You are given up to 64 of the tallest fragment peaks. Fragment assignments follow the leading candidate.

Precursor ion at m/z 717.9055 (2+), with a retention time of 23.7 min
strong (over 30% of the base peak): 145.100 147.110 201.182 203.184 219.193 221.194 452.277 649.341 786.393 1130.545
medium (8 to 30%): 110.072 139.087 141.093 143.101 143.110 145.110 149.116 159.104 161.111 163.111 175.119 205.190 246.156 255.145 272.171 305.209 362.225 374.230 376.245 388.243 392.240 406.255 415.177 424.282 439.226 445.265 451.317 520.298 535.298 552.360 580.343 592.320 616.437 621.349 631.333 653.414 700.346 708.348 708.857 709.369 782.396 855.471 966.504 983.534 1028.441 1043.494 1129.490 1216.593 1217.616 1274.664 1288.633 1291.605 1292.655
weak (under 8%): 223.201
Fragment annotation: 424.282 a1, 451.317 y1, 452.277 b1, 552.360 y2, 580.343 b2, 653.414 y3, 782.396 b4, 855.471 y5, 966.504 y6-NH3, 983.534 y6
Putative peptide: [+304.2054]-FQSDTTK[+304.2054]
P(correct): 55%
Alternatives: another sequence or form (45%)

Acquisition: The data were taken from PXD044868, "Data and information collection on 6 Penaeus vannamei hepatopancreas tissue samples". Species sampled: Penaeus vannamei. Sample details: material: hepatopancreas; treatment: white spot syndrome virus infection; time: 12 h post infection. Proteins were digested with trypsin. MS used: Q Exactive HF.